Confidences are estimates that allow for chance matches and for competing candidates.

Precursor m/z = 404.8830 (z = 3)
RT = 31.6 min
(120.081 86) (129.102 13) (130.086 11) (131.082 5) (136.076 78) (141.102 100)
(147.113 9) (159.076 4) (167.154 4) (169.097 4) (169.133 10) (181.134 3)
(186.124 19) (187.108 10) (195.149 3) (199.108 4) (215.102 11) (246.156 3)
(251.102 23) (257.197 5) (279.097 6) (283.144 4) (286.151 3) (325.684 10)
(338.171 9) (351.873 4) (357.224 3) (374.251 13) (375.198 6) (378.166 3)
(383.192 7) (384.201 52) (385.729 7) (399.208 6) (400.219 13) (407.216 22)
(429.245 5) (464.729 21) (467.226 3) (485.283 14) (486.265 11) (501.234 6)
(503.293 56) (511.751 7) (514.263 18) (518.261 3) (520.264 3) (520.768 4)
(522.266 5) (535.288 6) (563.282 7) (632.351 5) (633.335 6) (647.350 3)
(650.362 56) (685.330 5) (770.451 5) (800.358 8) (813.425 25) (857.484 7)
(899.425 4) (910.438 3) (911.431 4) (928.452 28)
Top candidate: (cam)-KVDYFERAK (80%); else K(cam)VDYFERAK (10%)
Too few site-determining ions to place the modification firmly.
Source protein: Eukaryotic translation initiation factor 3 subunit A (LOC113502878, A0A7E5WI27); Location: 698-706; Precursor neutral mass: 1211.627 Da
Annotated peaks for the leading candidate: 120.081 is imm F, 136.076 is imm Y, 650.362 is y5, 503.293 is y4, 928.452 is y7, 813.425 is y6, 251.102 is internal DY-28, 407.216 is y6^2, 464.729 is y7^2, 186.124 is b1, 514.263 is y8^2, 485.283 is y4-18, 400.219 is b3, 129.102 is y1-18, 374.251 is y3, 215.102 is internal VD, 130.086 is y1-17, 486.265 is y4-17, 187.108 is internal VD-28, 325.684 is y5^2, 147.113 is y1, 563.282 is b4, 383.192 is b3-17, 399.208 is prec-17^3, 633.335 is y5-17, 535.288 is a4, 279.097 is internal DY, 632.351 is y5-18, 257.197 is a2, 911.431 is y7-17, 286.151 is internal ER, 910.438 is y7-18, 357.224 is y3-17, 378.166 is internal VDY

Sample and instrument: The sample derives from Trichoplusia ni. The sample: strain: High Five cells; material: purified recombinant human UBR4/KCMF1/CALM1 complex with copurified insect proteins; extract: HisTrap affinity and size-exclusion purification. Digestion of the proteins employed trypsin. Instrument: Orbitrap Exploris 480, HCD.